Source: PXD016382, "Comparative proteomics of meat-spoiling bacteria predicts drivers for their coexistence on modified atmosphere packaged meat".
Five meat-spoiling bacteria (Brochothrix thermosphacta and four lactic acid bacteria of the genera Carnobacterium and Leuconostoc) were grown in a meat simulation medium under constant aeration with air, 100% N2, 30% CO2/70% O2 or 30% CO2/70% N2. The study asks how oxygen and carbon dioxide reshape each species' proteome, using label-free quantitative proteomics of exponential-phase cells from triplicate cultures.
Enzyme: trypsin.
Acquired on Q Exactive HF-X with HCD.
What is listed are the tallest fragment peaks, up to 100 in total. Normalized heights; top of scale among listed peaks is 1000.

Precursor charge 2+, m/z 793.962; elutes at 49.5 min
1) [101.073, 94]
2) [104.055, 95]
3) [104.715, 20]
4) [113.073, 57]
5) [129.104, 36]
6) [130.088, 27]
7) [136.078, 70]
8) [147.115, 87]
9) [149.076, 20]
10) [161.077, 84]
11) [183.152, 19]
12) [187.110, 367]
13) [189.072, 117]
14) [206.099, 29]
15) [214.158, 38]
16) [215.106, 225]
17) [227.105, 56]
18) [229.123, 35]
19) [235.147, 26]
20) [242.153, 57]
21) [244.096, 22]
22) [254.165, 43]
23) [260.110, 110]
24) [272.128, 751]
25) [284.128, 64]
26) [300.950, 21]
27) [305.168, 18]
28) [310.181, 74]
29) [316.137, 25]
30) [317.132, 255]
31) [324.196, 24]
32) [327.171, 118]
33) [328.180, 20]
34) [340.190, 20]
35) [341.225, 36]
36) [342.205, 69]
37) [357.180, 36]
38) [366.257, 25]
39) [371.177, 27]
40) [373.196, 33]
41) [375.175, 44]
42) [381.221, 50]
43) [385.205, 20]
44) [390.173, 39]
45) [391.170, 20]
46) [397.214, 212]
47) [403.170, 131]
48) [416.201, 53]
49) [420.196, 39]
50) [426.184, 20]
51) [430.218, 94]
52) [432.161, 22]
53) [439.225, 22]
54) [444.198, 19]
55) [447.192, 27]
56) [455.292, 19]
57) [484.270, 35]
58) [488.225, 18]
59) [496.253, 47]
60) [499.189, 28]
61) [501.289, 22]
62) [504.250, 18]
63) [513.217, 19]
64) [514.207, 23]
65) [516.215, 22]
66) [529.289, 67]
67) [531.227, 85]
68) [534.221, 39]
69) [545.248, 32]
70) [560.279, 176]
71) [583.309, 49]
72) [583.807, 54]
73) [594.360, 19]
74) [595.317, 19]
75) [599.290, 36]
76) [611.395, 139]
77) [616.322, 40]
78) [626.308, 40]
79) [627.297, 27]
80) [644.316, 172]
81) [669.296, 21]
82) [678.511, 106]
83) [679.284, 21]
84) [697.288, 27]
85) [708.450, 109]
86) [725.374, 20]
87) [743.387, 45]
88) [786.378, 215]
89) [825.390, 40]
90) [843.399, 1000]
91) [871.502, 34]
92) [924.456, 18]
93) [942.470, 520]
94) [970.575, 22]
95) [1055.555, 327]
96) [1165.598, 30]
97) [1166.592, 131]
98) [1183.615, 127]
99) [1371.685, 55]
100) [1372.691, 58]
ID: IFNELVASLNNKPK, 90%
Molecular formula: C72H119N19O21
Share of listed intensity explained: 3%
Bond coverage: 4 of 13
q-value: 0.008
From protein: Alanine racemase (CKN69_09010, A0A7Z8CZR9)
Observed mass: 1585.909 Da
Annotated peaks:
mz,ion
130.088,y1-NH3+
147.115,y1+
504.250,b4+
583.309,y5-NH3+
871.502,y8+
970.575,y9+